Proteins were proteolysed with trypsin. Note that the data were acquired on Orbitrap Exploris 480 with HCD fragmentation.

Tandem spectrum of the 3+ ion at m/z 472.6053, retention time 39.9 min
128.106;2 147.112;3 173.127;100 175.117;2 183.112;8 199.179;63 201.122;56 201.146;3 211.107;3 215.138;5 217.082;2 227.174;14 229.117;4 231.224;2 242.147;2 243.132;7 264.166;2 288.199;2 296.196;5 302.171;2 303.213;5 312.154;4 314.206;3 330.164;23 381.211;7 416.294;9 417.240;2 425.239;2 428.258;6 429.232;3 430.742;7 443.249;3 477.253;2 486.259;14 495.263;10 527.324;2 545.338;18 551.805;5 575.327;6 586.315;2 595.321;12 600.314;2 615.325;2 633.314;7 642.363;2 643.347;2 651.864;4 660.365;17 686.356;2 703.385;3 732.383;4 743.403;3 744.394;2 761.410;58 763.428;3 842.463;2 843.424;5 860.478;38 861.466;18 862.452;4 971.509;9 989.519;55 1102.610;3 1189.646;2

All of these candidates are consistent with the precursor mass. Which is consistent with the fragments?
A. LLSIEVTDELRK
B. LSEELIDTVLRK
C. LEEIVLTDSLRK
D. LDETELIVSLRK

A
Matched b and y ions per candidate: 18 for A, 6 for B, 5 for C and 5 for D.

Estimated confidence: 99%
Interpreted peaks: 147.112 = y1 | 303.213 = y2 | 416.294 = y3 | 545.338 = y4 | 660.365 = y5 | 761.410 = y6 | 381.211 = y6++ | 860.478 = y7 | 430.742 = y7++ | 989.519 = y8 | 495.263 = y8++ | 1102.610 = y9 | 551.805 = y9++ | 1189.646 = y10 | 595.321 = y10++ | 651.864 = y11++ | 227.174 = b2 | 314.206 = b3 | 527.324 = y4-H2O | 264.166 = y4-H2O++ | 743.403 = y6-H2O | 842.463 = y7-H2O | 971.509 = y8-H2O | 486.259 = y8-H2O++ | 586.315 = y10-H2O++ | 296.196 = b3-H2O | 199.179 = a2 | 173.127 = int. LS-CO | 183.112 = int. LS-H2O | 201.122 = int. LS | 211.107 = int. EV-H2O | 215.138 = int. IE-CO | 217.082 = int. TD | 229.117 = int. EV | 243.132 = int. IE | 312.154 = int. SIE-H2O | 330.164 = int. SIE | 429.232 = int. SIEV | 443.249 = int. LSIE